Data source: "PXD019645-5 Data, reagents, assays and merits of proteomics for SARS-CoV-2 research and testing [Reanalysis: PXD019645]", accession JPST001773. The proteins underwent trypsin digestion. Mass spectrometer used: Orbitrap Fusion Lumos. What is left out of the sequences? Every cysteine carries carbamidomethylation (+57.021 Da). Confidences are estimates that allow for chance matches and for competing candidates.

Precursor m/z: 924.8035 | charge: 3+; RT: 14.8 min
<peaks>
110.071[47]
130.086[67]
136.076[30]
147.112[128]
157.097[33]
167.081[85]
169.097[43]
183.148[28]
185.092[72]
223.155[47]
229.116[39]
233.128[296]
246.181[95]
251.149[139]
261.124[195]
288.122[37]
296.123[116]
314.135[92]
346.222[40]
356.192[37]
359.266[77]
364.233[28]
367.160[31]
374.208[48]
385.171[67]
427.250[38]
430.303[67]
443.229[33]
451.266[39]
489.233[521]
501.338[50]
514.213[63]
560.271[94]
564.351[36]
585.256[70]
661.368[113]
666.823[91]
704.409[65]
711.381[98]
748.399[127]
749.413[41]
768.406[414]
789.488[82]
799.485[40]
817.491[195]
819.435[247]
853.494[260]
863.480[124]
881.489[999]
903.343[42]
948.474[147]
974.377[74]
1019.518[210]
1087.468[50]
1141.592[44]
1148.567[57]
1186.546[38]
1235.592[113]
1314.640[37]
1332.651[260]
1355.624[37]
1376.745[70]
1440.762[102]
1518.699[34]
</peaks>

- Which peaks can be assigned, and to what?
  y(1) 147.112; y(2) 246.181; y(3) 359.266; y(4) 430.303; y(5) 501.338; y(6) 661.368; y(7) 748.399; y(8) 819.435; y(9) 948.474; y(10) 1019.518; y(11) 1148.567; y(12) 1235.592; y(13) 1332.651; y(13)++ 666.823; y(15) 1518.699; b(2) 251.149; b(3) 364.233; b(4) 451.266; b(5) 564.351; b(6) 711.381; b(6)++ 356.192; b(7) 768.406; b(8) 881.489; b(10) 1141.592; b(13) 1440.762; y(1)-NH3 130.086; y(13)-H2O 1314.640; b(3)-H2O 346.222; b(7)-CH4SO 704.409; b(8)-CH4SO 817.491; b(8)-H2O 863.480; b(13)-CH4SO 1376.745; a(2) 223.155; a(8) 853.494; internal PS-CO 157.097; internal PS-H2O 167.081; internal AP 169.097; internal PS 185.092; internal LD 229.116; internal LM[Oxidation] 261.124; internal PSE-H2O 296.123; internal PSE 314.135; internal IPY 374.208; internal APSE 385.171; internal PYLD 489.233; internal PSEAE 514.213; internal PYLDA 560.271; Imm-H 110.071; Imm-Y 136.076

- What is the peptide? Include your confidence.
  HLLSLM[Oxidation]GIPYLDAPSEAEASCAALVK (firm, 99%)

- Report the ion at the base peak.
  m/z 881.489, ion b(8), the first 8 residues (HLLSLMGI), charge 1+.